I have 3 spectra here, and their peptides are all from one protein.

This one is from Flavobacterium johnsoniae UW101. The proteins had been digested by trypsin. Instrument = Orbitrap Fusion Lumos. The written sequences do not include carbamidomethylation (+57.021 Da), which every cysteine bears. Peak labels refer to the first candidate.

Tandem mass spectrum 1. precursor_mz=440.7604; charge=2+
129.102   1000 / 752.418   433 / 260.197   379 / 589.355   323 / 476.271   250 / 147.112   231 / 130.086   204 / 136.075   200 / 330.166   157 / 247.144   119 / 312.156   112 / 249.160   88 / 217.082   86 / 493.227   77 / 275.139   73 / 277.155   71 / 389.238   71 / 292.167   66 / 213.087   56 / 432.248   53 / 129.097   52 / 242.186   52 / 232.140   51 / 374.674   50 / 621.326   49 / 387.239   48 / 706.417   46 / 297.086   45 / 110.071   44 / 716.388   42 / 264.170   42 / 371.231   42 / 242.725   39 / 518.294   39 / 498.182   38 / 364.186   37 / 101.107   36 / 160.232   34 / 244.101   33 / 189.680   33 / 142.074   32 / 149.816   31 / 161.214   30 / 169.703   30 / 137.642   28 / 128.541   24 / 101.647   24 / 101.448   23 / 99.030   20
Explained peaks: y1 147.112 | y2 260.197 | y3 389.238 | y4 476.271 | y5 589.355 | y6 752.418 | b2 292.167 | b5 621.326 | y1-H2O 129.102 | y1-NH3 130.086 | y2-H2O 242.186 | y3-H2O 371.231 | b2-NH3 275.139 | b3-H2O 387.239 | a1 101.107 | a2 264.170 | p-NH3²⁺ 432.248 | int(SE) 217.082 | int(YI-CO) 249.160 | int(YI) 277.155 | int(ISE-H2O) 312.156 | int(ISE) 330.166 | int(YIS) 364.186 | int(YISE) 493.227 | Y immonium 136.075
Peptide call: KYISELK
Probability correct: 0.99

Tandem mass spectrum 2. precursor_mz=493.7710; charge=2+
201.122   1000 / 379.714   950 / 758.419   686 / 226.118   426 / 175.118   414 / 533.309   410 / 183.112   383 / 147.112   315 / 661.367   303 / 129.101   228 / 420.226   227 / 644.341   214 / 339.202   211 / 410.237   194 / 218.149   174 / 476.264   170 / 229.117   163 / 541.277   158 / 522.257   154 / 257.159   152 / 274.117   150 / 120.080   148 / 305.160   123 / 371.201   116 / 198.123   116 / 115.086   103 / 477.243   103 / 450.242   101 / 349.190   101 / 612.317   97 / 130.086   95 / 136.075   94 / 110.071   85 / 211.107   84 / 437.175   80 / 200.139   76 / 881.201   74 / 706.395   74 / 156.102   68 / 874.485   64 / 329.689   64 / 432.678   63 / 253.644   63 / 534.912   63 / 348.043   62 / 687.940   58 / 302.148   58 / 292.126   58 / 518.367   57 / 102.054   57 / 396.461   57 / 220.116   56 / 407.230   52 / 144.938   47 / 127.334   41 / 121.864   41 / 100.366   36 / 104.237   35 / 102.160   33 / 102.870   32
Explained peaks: y1 147.112 | y2 218.149 | y3 349.190 | y4 420.226 | y5 533.309 | y6 661.367 | y7 758.419 | y7²⁺ 379.714 | b2 229.117 | y1-H2O 129.101 | y1-NH3 130.086 | y2-H2O 200.139 | y6-NH3 644.341 | y7-NH3²⁺ 371.201 | b2-H2O 211.107 | a1 102.054 | a2 201.122 | int(PQ-CO) 198.123 | int(PQ) 226.118 | int(PQL) 339.202 | int(PQLA) 410.237 | int(PQLAM) 541.277 | int(PQLAMA) 612.317
Peptide call: EVPQLAMAK
Probability correct: 0.99

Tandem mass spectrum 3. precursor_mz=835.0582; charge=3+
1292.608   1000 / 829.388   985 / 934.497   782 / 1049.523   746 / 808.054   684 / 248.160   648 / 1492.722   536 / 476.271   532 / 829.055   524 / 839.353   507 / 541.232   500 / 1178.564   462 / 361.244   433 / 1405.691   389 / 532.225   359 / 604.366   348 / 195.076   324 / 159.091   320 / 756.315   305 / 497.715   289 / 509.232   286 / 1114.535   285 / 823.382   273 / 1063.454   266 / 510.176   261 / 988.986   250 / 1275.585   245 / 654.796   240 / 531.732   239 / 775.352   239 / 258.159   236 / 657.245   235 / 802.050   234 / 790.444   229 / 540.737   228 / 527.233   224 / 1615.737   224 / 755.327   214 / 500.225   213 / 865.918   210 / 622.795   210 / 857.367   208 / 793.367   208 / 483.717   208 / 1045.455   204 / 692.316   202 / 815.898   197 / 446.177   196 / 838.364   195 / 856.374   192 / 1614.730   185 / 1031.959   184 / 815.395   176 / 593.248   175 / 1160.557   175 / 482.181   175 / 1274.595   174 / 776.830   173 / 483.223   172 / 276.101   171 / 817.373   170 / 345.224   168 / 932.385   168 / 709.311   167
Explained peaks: y2 248.160 | y3 361.244 | y4 476.271 | y5 604.366 | y6 790.444 | y8 934.497 | y9 1049.523 | y10 1178.564 | y11 1292.608 | y12 1405.691 | y13 1492.722 | y14²⁺ 815.395 | y15²⁺ 865.918 | y17²⁺ 988.986 | y20²⁺ 1114.535 | b2 276.101 | b16²⁺ 857.367 | y10-H2O 1160.557 | y11-H2O 1274.595 | y11-NH3 1275.585 | b5-NH3 510.176 | b6-NH3 657.245 | b7-H2O 755.327 | b7-NH3 756.315 | b8-H2O 856.374 | b9-NH3²⁺ 497.715 | b10-H2O²⁺ 540.737 | b10-NH3²⁺ 541.232 | b12-NH3²⁺ 654.796 | b14-NH3²⁺ 776.830 | b19-NH3²⁺ 1063.454 | p-H2O³⁺ 829.055 | p-NH3³⁺ 829.388 | W immonium 159.091 | y14²⁺ isotope 815.898
Peptide call: QM[Oxidation]GGHFVTHSLNEDGSWKDLTK
Probability correct: 0.99

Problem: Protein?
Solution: 3-methyl-2-oxobutanoate dehydrogenase (2-methylpropanoyl-transferring) (Fjoh_4512, A5FBA2).

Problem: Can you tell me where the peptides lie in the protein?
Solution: EVPQLAMAK (55-63), QMGGHFVTHSLNEDGSWKDLTK (112-133), KYISELK (388-394).

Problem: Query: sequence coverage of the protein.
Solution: They cover 5% of the protein, 38 of its 804 residues.